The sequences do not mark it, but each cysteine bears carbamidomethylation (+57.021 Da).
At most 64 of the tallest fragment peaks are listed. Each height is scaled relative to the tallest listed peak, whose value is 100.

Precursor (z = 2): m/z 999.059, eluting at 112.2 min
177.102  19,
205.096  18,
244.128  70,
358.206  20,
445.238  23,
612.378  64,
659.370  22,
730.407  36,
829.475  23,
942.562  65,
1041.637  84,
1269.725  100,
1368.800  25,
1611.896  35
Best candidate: SGVAADQVDLVIVATISNPK
P(correct): 0.90
PTMs: none; Calculated monoisotopic mass: 1996.0841 Da; Intensity explained: 83%; Cleavages seen: 11 of 19; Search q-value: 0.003; Observed mass: 1996.103 Da
Assignments: 358.206 -> y3 +NPK; 445.238 -> y4 +S; 659.370 -> y6 +TI; 730.407 -> y7 +A; 829.475 -> y8 +V; 942.562 -> y9 +I; 1041.637 -> y10 +V; 1269.725 -> y12 +DL; 1368.800 -> y13 +V; 1611.896 -> y15 +DQ; 244.128 -> b3 +SGV

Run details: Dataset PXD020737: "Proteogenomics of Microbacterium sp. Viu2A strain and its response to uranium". Origin (species): Microbacterium sp. Experimental condition: strain: Viu2A. Digestion: trypsin. Run on Q Exactive HF.